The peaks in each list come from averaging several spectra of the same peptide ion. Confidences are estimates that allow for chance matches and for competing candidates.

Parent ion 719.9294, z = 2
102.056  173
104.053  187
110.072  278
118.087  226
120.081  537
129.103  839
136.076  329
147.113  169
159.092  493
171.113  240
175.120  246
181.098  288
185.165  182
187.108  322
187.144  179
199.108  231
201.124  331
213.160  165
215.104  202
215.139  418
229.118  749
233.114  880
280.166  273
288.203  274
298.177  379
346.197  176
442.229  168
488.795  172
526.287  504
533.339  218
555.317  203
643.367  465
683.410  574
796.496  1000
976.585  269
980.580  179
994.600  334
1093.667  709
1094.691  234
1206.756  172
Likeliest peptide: LKDGVGLLPTVLDV - 90%
Modified residues: none
Formula: C66H115N15O20
Intensity explained: 45%
Species: Escherichia coli
Matched peaks:
102.056  173 = none
104.053  187 = none
110.072  278 = none
118.087  226 = y1
120.081  537 = none
129.103  839 = none
136.076  329 = none
147.113  169 = none
159.092  493 = none
171.113  240 = none
175.120  246 = none
181.098  288 = none
185.165  182 = none
187.108  322 = none
187.144  179 = none
199.108  231 = none
201.124  331 = none
213.160  165 = none
215.104  202 = y2-H2O
215.139  418 = none
229.118  749 = none
233.114  880 = y2
280.166  273 = int PTV-H2O
288.203  274 = none
298.177  379 = int PTV
346.197  176 = y3
442.229  168 = none
488.795  172 = b10-H2O++
526.287  504 = int PTVLD
533.339  218 = none
555.317  203 = none
643.367  465 = y6
683.410  574 = b7
796.496  1000 = b8
976.585  269 = b10-H2O
980.580  179 = none
994.600  334 = b10
1093.667  709 = b11
1094.691  234 = none
1206.756  172 = b12

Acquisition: The material is from Escherichia coli. Note that fragmentation was by HCD.